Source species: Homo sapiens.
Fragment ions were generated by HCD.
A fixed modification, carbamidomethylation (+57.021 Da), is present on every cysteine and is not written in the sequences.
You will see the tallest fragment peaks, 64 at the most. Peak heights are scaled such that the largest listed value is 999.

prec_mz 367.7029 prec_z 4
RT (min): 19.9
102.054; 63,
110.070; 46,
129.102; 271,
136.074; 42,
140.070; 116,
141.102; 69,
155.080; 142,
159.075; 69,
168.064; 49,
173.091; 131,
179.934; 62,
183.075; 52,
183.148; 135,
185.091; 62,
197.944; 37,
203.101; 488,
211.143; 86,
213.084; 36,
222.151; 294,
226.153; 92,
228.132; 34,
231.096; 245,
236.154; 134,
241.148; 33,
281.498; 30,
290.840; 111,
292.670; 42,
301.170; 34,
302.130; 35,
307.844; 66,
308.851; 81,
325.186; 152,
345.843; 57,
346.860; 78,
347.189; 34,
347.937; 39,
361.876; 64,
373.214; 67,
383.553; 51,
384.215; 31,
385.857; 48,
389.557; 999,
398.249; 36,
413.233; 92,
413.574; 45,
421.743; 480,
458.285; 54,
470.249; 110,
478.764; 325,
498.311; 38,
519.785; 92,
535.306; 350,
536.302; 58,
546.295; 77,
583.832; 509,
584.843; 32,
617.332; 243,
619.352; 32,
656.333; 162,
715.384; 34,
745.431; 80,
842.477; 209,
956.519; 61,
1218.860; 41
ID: TEAPLNPKANREK
Assignment confidence: 0.99
Mods: none; Explained intensity: 67%; Backbone bonds with an ion: 8 of 12; Precursor neutral mass: 1466.782 Da
What each peak is:
m/z 546.295: y4
m/z 617.332: y5
m/z 745.431: y6
m/z 373.214: y6^2+
m/z 842.477: y7
m/z 421.743: y7^2+
m/z 281.498: y7^3+
m/z 956.519: y8
m/z 478.764: y8^2+
m/z 535.306: y9^2+
m/z 583.832: y10^2+
m/z 389.557: y10^3+
m/z 619.352: y11^2+
m/z 413.233: y11^3+
m/z 231.096: b2
m/z 302.130: b3
m/z 129.102: y1-18
m/z 470.249: y8-17^2+
m/z 213.084: b2-18
m/z 203.101: a2
m/z 183.148: int PL-28
m/z 211.143: int PL
m/z 226.153: int PK
m/z 228.132: int LN
m/z 325.186: int PLN
m/z 102.054: imm(E)